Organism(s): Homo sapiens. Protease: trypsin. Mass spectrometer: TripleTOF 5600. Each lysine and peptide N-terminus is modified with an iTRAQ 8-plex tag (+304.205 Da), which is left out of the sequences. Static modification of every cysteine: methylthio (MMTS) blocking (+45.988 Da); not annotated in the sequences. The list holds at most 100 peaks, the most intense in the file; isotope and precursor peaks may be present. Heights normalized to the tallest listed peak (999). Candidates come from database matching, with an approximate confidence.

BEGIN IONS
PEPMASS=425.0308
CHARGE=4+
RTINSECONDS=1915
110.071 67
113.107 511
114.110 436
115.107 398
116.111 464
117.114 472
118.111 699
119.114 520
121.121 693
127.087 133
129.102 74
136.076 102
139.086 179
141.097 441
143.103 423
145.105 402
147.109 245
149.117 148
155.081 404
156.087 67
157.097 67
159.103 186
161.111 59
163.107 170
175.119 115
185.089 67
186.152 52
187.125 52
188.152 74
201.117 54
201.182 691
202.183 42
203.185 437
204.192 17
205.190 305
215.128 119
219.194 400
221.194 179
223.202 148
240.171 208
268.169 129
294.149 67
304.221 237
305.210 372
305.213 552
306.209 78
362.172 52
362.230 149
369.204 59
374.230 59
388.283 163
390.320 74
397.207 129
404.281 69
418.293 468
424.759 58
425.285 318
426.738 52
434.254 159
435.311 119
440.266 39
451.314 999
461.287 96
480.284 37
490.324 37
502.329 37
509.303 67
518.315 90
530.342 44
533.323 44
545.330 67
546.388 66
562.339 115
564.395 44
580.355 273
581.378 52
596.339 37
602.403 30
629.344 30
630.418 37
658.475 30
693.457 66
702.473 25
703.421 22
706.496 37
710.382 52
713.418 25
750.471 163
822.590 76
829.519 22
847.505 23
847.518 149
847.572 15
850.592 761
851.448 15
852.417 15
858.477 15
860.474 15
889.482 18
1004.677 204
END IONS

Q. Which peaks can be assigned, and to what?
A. 451.31 is y1+ | 580.36 is y2+ | 693.46 is y3+ | 750.47 is y4+ | 847.52 is y5+ | 418.29 is b1+ | 850.59 is b2+ | 1004.68 is b4+ | 562.34 is y2-H2O+ | 829.52 is y5-H2O+ | 822.59 is a2+ | 397.21 is int(PGLE) | 305.21 is cleaved tag | 113.11 is reporter | 114.11 is reporter | 115.11 is reporter | 116.11 is reporter | 117.11 is reporter | 118.11 is reporter | 119.11 is reporter | 121.12 is reporter

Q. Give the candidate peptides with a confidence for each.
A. LKPGLEK
Match confidence: 99%
Close rivals: none

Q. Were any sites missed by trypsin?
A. Missed cleavages: none.